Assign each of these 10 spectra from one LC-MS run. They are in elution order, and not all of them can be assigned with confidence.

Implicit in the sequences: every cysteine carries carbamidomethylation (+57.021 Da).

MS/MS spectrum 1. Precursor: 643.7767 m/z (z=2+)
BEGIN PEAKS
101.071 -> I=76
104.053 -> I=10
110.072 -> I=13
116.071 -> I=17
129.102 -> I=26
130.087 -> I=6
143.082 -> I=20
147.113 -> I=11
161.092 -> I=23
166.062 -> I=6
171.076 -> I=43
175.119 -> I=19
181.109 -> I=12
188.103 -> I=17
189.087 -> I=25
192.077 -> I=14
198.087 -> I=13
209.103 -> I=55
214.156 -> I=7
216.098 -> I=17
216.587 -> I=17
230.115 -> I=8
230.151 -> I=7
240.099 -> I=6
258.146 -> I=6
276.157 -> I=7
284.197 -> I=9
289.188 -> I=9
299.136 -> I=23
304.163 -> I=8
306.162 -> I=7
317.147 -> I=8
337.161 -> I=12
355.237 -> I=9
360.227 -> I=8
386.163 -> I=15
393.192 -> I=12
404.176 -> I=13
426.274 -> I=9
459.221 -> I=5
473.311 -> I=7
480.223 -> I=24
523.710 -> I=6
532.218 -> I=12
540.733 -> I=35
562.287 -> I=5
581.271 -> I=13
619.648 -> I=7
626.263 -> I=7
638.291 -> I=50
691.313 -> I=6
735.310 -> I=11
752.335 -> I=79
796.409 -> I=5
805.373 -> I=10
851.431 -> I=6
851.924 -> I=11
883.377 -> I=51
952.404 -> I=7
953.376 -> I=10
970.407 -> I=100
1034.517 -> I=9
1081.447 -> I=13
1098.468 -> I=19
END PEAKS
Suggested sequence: STQSMNGTSSMR
Estimated confidence: 0.99
Calculated mass: 1285.5391 Da
Identified fragments: 101.071 (imm(Q)), 104.053 (imm(M)), 161.092 (a2), 171.076 (b2-H2O), 175.119 (y1), 188.103 (int(QS-CO)), 189.087 (b2), 198.087 (int(QS-H2O)), 216.098 (int(QS)), 230.115 (int(TQ)), 299.136 (b3-H2O), 306.162 (y2), 317.147 (b3), 386.163 (b4-H2O), 393.192 (y3), 404.176 (b4), 480.223 (y4), 540.733 (y10-H2O(2+)), 581.271 (y5), 638.291 (y6), 735.310 (y7-NH3), 752.335 (y7), 883.377 (y8), 952.404 (y9-H2O), 953.376 (y9-NH3), 970.407 (y9), 1081.447 (y10-NH3), 1098.468 (y10)
Likely co-fragmented peptide: AHQIENTVTKNESAQEK, charge 3, m/z 642.99; its peaks: 147.113 (y1), 209.103 (b2), 276.157 (y2), 337.161 (b3), 562.287 (y5), 805.373 (y7), 1034.517 (y9)

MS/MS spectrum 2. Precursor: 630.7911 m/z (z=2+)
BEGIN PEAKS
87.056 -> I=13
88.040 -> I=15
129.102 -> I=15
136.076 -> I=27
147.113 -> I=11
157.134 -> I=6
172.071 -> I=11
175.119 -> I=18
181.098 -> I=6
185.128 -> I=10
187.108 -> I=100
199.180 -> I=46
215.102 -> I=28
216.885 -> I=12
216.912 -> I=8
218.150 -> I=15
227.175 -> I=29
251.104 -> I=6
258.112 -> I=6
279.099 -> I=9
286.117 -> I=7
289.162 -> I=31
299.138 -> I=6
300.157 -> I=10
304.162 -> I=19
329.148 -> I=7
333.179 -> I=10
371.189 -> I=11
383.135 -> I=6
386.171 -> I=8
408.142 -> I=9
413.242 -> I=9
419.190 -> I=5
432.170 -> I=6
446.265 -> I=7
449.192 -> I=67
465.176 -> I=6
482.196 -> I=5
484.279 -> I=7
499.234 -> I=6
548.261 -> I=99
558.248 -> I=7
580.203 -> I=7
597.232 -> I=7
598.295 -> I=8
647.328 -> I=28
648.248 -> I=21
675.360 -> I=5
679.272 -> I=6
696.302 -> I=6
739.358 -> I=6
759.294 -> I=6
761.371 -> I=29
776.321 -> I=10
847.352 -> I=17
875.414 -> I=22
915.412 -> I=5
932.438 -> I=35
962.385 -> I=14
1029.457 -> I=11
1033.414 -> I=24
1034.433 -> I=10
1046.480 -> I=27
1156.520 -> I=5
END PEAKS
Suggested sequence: DVNGNNVVCGGR
Estimated confidence: 0.99
Calculated mass: 1259.5677 Da
Identified fragments: 87.056 (imm(N)), 88.040 (a1), 172.071 (int(NG)), 175.119 (y1), 187.108 (a2), 215.102 (b2), 286.117 (int(NGN)), 289.162 (y3), 329.148 (b3), 386.171 (b4), 432.170 (y4-NH3), 449.192 (y4), 482.196 (b5-H2O), 548.261 (y5), 597.232 (b6-NH3), 647.328 (y6), 761.371 (y7), 875.414 (y8), 915.412 (y9-NH3), 932.438 (y9), 1046.480 (y10)
Likely co-fragmented peptide: LLADAQGGDDER, charge 2, m/z 630.30; its peaks: 227.175 (b2), 304.162 (y2), 413.242 (b4), 419.190 (y3), 484.279 (b5), 776.321 (y7), 847.352 (y8), 962.385 (y9), 1033.414 (y10)

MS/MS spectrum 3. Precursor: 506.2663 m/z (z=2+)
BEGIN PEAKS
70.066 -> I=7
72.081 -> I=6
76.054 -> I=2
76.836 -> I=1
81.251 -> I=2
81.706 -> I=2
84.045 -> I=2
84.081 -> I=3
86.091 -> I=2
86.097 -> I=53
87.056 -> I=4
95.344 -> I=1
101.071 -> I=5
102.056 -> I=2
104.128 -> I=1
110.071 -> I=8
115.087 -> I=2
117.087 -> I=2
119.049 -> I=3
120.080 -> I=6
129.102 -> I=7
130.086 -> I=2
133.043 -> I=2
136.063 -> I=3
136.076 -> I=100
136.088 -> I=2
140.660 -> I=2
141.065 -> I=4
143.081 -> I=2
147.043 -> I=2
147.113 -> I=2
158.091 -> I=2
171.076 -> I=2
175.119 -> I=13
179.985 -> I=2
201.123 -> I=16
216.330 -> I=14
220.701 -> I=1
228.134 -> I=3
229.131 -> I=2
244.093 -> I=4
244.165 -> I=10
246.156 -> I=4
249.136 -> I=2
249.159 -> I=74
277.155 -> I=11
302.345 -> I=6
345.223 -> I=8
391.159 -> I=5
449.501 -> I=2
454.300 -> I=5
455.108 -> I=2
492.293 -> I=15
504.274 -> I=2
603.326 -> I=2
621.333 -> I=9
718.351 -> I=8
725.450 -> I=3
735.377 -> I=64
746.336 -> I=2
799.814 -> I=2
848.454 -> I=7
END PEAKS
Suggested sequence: YINEFVAR
Estimated confidence: 0.99
Calculated mass: 1010.5185 Da
Protein's organism: Giardia duodenalis
Identified fragments: 72.081 (imm(V)), 84.045 (imm(E-H2O)), 86.097 (imm(L/I)), 87.056 (imm(N)), 102.056 (imm(E)), 120.080 (imm(F)), 136.076 (imm(Y)), 158.091 (y1-NH3), 175.119 (y1), 228.134 (int(IN)), 229.131 (y2-NH3), 244.093 (int(NE)), 246.156 (y2), 249.159 (a2), 277.155 (b2), 345.223 (y3), 391.159 (int(NEF)), 492.293 (y4), 603.326 (y5-H2O), 621.333 (y5), 718.351 (y6-NH3), 735.377 (y6), 848.454 (y7)

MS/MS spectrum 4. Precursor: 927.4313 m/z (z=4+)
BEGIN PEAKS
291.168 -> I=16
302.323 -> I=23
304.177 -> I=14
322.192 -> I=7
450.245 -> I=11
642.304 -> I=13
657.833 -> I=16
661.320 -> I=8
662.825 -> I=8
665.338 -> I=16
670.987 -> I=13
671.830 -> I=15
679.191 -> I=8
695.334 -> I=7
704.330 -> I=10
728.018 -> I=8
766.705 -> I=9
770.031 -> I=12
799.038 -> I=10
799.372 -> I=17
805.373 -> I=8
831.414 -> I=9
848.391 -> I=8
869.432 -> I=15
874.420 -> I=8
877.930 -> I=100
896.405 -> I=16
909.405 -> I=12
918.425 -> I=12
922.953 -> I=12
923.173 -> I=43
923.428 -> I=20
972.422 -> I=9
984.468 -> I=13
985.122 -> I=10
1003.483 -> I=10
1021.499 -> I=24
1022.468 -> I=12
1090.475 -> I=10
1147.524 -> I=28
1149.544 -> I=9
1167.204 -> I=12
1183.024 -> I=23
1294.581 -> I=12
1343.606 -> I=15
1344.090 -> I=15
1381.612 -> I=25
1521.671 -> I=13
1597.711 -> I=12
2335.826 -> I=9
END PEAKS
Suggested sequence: HALQNTPSTAPSHPTTSGSHTSQSFYDNLTSYSGK
Estimated confidence: 0.90
Calculated mass: 3705.6932 Da
Identified fragments: 291.168 (y3), 304.177 (b3-H2O), 322.192 (b3), 450.245 (b4), 642.304 (y6), 662.825 (b13-H2O(2+)), 665.338 (b6), 671.830 (b13(2+)), 704.330 (b21(3+)), 831.414 (b8-H2O), 869.432 (y8), 909.405 (y16-NH3(2+)), 923.173 (precursor-NH3(4+)), 923.428 (precursor-NH3(4+) 13C), 984.468 (y9), 1003.483 (b10-H2O), 1021.499 (b10), 1022.468 (b29(3+)), 1147.524 (y10), 1183.024 (y22(2+)), 1294.581 (y11), 1343.606 (y25(2+)), 1381.612 (y12), 1521.671 (y29(2+))

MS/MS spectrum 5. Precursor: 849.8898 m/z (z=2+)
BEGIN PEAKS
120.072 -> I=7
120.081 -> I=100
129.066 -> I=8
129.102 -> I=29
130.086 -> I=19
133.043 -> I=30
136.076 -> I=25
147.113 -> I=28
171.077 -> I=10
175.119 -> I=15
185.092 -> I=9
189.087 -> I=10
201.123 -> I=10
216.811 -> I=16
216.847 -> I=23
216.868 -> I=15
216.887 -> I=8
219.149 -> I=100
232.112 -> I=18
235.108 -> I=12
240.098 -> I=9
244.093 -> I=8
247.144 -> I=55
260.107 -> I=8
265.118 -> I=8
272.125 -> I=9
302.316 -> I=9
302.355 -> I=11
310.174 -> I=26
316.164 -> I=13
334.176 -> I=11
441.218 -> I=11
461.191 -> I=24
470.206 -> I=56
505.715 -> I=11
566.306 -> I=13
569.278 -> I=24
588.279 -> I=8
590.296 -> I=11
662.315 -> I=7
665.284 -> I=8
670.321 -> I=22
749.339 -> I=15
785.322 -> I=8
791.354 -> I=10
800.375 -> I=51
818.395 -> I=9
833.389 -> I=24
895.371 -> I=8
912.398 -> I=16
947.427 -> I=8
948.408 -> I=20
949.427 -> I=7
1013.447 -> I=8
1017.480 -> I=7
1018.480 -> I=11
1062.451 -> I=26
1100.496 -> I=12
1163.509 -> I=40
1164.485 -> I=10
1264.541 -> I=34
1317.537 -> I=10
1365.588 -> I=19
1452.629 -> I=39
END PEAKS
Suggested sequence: VFSTTTNDYTVCYK
Estimated confidence: 0.99
Calculated mass: 1697.7607 Da
Protein's organism: Giardia duodenalis
Identified fragments: 120.081 (imm(F)), 129.102 (y1-H2O), 130.086 (y1-NH3), 133.043 (imm(C(cam))), 136.076 (imm(Y)), 147.113 (y1), 171.077 (int(ST-H2O)), 189.087 (int(ST)), 201.123 (int(TV)), 219.149 (a2), 232.112 (int(VC-CO)), 235.108 (int(FS)), 247.144 (b2), 260.107 (int(VC)), 265.118 (int(YT)), 310.174 (y2), 316.164 (b3-H2O), 334.176 (b3), 470.206 (y3), 569.278 (y4), 670.321 (y5), 791.354 (y13-H2O(2+)), 833.389 (y6), 948.408 (y7), 1062.451 (y8), 1163.509 (y9), 1264.541 (y10), 1365.588 (y11), 1452.629 (y12)

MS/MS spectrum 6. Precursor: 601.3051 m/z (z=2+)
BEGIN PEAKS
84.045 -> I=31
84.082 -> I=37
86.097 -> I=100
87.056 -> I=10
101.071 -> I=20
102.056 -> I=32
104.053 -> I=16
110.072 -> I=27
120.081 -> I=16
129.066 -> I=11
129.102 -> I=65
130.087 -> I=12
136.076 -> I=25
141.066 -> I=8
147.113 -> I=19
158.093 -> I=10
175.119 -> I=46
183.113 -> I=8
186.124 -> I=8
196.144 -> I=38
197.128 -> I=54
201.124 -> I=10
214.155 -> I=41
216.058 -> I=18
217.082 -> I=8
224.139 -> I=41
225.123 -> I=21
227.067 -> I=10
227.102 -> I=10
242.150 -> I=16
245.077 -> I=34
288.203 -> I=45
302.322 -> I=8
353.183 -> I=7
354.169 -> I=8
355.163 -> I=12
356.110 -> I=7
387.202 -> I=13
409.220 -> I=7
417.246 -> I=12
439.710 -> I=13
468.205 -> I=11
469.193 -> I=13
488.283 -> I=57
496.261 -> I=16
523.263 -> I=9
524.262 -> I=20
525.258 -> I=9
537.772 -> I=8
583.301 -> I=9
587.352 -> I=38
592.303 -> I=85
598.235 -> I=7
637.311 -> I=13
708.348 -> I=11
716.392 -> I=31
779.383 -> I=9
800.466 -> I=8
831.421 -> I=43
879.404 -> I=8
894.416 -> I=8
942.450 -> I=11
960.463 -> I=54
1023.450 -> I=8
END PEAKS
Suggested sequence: QLEDEVAELR
Estimated confidence: 0.99
Calculated mass: 1200.5986 Da
Identified fragments: 84.045 (imm(E-H2O)), 86.097 (imm(L/I)), 101.071 (a1), 102.056 (imm(E)), 158.093 (y1-NH3), 175.119 (y1), 214.155 (a2), 217.082 (int(ED-CO)), 224.139 (b2-H2O), 225.123 (b2-NH3), 227.067 (int(ED-H2O)), 242.150 (b2), 245.077 (int(ED)), 288.203 (y2), 353.183 (b3-H2O), 354.169 (b3-NH3), 417.246 (y3), 468.205 (b4-H2O), 469.193 (b4-NH3), 488.283 (y4), 587.352 (y5), 592.303 (precursor-H2O(2+)), 598.235 (b5-NH3), 716.392 (y6), 831.421 (y7), 942.450 (y8-H2O), 960.463 (y8)

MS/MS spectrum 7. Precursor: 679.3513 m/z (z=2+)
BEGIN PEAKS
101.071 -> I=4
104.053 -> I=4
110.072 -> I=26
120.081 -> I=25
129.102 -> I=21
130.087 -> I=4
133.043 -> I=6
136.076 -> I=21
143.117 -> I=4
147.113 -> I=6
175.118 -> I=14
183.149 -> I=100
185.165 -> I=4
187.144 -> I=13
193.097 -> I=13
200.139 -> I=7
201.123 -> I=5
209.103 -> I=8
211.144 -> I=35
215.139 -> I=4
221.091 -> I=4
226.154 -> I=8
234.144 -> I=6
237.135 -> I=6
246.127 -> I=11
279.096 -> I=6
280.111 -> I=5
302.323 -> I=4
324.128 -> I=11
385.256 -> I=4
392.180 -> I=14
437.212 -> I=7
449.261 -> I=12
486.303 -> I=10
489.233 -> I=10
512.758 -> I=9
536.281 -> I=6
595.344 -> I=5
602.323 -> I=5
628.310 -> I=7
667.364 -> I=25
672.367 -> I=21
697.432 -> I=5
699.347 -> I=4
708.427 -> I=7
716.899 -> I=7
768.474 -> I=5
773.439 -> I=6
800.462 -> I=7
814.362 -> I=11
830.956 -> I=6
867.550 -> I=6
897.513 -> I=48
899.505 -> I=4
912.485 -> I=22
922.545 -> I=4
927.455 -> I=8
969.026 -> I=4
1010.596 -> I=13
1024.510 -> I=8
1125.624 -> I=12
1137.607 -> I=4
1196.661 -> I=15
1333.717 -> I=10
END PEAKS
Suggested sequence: GYTNDVITFLSK
Estimated confidence: 0.90
Calculated mass: 1356.6925 Da
Identified fragments: 120.081 (imm(F)), 129.102 (y1-H2O), 130.087 (y1-NH3), 136.076 (imm(Y)), 147.113 (y1), 193.097 (a2), 221.091 (b2), 234.144 (y2), 595.344 (y5), 708.427 (y6), 1137.607 (y10)

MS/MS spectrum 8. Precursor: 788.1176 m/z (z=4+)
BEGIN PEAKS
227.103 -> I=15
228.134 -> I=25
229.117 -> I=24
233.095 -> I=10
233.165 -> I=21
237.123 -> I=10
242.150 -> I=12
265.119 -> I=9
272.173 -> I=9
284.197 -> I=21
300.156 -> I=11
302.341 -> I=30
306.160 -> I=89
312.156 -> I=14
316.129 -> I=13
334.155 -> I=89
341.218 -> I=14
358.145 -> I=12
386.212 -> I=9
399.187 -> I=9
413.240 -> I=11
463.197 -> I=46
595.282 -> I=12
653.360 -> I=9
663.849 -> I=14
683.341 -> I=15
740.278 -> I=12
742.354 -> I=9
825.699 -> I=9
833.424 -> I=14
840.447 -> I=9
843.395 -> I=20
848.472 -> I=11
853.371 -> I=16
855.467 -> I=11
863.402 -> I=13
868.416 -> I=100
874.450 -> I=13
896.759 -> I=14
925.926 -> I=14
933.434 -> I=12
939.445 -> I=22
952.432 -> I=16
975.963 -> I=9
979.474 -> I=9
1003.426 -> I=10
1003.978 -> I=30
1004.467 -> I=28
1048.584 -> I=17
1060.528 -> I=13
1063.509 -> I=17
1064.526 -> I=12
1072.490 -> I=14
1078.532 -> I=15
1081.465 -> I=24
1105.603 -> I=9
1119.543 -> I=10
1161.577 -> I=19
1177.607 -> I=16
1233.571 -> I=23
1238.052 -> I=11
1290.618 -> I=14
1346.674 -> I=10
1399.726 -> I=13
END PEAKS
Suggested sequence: FWEVISDEHGVDPSGEYRGDSELQIER
Estimated confidence: 0.90
Calculated mass: 3148.4374 Da
Protein's organism: Giardia duodenalis
Identified fragments: 229.117 (int(EV)), 242.150 (int(LQ)), 306.160 (a2), 312.156 (int(VDP)), 316.129 (int(WE)), 334.155 (b2), 399.187 (int(VDPS)), 463.197 (b3), 683.341 (y11(2+)), 825.699 (y22(3+)), 863.402 (y23(3+)), 868.416 (y15(2+)), 874.450 (y7), 925.926 (y16(2+)), 939.445 (y25(3+)), 1003.978 (y18(2+)), 1063.509 (y19-H2O(2+)), 1072.490 (y19(2+)), 1238.052 (y22(2+))

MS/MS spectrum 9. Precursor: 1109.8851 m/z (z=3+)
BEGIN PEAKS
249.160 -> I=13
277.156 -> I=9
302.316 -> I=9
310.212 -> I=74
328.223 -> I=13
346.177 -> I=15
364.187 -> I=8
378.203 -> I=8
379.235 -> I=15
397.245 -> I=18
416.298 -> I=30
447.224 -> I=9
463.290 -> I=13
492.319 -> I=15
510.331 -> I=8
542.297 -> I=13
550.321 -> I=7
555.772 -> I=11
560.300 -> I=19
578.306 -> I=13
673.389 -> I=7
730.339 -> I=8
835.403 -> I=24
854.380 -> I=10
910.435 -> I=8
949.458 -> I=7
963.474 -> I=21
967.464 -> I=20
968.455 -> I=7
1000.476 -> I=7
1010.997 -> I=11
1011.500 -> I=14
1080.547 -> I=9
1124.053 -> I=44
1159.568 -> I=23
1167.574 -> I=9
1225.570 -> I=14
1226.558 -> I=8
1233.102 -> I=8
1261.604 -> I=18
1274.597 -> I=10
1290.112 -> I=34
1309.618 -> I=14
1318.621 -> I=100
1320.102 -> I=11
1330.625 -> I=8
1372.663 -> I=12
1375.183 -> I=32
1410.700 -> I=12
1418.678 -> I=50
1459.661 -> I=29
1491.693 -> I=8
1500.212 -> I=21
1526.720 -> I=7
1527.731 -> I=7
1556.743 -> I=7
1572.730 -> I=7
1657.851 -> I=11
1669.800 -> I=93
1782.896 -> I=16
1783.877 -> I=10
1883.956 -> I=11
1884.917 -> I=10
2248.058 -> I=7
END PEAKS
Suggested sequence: LTLYSLGGGFAPEHTLPISFDFGCNTDKIR as its M+1 isotope
Estimated confidence: 0.90
Calculated mass: 3325.6441 Da
Identified fragments: 249.160 (int(LY-CO)), 277.156 (int(LY)), 310.212 (b3-H2O), 328.223 (b3), 346.177 (int(LYS-H2O)), 364.187 (int(LYS)), 378.203 (int(TLY)), 416.298 (y3), 555.772 (y9(2+)), 560.300 (b5-H2O), 673.389 (b6-H2O), 730.339 (y12(2+)), 835.403 (y14(2+)), 963.474 (y8), 1000.476 (y27(3+)), 1010.997 (y17(2+)), 1011.500 (y17(2+) 13C), 1124.053 (y19(2+)), 1159.568 (y20(2+)), 1225.570 (y10), 1233.102 (y21(2+)), 1261.604 (y22(2+)), 1290.112 (y23(2+)), 1309.618 (y24-H2O(2+)), 1318.621 (y24(2+)), 1375.183 (y25(2+)), 1418.678 (y26(2+)), 1459.661 (y12), 1491.693 (y27-NH3(2+)), 1500.212 (y27(2+)), 1556.743 (y28(2+)), 1572.730 (y13), 1657.851 (b16), 1669.800 (y14), 1782.896 (y15), 1883.956 (y16)

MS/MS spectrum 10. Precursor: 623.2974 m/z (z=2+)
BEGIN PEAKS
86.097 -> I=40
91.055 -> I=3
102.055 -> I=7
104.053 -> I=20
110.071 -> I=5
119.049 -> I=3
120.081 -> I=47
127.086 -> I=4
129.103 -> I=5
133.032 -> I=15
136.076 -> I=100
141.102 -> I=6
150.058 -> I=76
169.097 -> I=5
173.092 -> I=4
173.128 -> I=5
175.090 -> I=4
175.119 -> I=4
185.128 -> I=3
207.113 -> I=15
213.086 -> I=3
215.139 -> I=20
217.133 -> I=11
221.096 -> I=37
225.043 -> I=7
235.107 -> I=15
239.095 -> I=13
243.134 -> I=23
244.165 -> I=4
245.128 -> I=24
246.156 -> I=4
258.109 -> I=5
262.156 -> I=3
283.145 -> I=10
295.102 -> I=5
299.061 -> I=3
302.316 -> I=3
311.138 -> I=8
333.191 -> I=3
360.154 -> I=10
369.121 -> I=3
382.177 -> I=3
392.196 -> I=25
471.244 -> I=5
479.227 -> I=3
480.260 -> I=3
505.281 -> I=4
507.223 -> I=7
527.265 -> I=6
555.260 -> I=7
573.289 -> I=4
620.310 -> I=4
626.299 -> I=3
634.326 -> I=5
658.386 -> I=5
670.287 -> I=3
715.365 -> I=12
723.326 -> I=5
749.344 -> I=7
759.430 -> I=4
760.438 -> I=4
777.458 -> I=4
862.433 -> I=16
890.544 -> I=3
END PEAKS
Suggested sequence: TM[Oxidation]ITYIMDNK
Estimated confidence: 0.40
Alternatives: TIM[Oxidation]TYIMDNK 0.10
The peaks leave doubt about the order of one residue pair.
Identified fragments, taking the likeliest candidate: 86.097 (imm(L/I)), 104.053 (imm(M)), 129.103 (y1-H2O), 136.076 (imm(Y)), 221.096 (a2), 392.196 (y6(2+)), 507.223 (y4), 620.310 (y5)

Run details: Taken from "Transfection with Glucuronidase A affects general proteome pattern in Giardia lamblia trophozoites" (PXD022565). Taxon: Giardia duodenalis assemblage B. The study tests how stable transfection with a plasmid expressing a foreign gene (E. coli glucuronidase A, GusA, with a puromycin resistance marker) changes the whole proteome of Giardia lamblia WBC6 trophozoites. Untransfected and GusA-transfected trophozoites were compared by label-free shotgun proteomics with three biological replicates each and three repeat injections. Sample conditions: strain: WBC6; material: trophozoites; genotype: wild type (untransfected); medium: modified TYI-S-33. Protein cleavage by trypsin. Measured on Q Exactive HF (HCD).